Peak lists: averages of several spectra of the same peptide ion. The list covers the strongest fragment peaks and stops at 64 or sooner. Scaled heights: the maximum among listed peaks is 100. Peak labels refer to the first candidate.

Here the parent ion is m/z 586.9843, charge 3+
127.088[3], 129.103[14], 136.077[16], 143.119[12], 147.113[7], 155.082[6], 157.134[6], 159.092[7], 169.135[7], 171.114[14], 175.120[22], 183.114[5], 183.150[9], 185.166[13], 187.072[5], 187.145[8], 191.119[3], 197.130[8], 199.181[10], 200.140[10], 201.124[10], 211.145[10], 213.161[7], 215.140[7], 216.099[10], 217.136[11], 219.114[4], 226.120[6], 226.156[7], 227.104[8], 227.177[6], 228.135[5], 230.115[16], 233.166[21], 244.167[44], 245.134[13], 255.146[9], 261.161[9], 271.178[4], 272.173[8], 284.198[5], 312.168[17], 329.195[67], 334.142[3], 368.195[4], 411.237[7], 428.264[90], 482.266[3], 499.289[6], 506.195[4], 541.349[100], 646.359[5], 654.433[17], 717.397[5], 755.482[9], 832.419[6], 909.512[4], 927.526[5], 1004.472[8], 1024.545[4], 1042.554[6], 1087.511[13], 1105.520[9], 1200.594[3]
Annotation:
y1	175.120
y2	272.173
y3	329.195
y4	428.264
y5	541.349
y5++	271.178
y6	654.433
y7	755.482
y9	927.526
y10	1042.554
b2	171.114
b3	284.198
b5	499.289
b6	646.359
b7	717.397
b8	832.419
b10	1004.472
b11	1105.520
y2-NH3	255.146
y3-NH3	312.168
y4-NH3	411.237
y9-H2O	909.512
y10-H2O	1024.545
b5-NH3	482.266
b11-H2O	1087.511
b12-H2O	1200.594
a2	143.119
internal-GP-CO	127.088
internal-GP	155.082
internal-LS-H2O	183.114
internal-IV-CO	185.166
internal-AD	187.072
internal-TI-CO	187.145
internal-FA-CO	191.119
internal-TI-H2O	197.130
internal-II-CO	199.181
internal-LS	201.124
internal-IV	213.161
internal-TI	215.140
internal-SQ	216.099
internal-FA	219.114
internal-II	227.177
internal-FAD	334.142
ID: LGLSQFADGDTIIVGPR
Estimated confidence: high, 99%
Lower-ranked matches: none
Mods: none | Molecular formula: C78H127N21O25 | Theoretical neutral mass: 1757.9312 Da | Matched intensity: 71% | Residues whose order the peaks leave open: L1-G2, S4-Q5, G9-D10

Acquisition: Sampled organism(s): Escherichia coli. For these spectra the fragmentation method was HCD.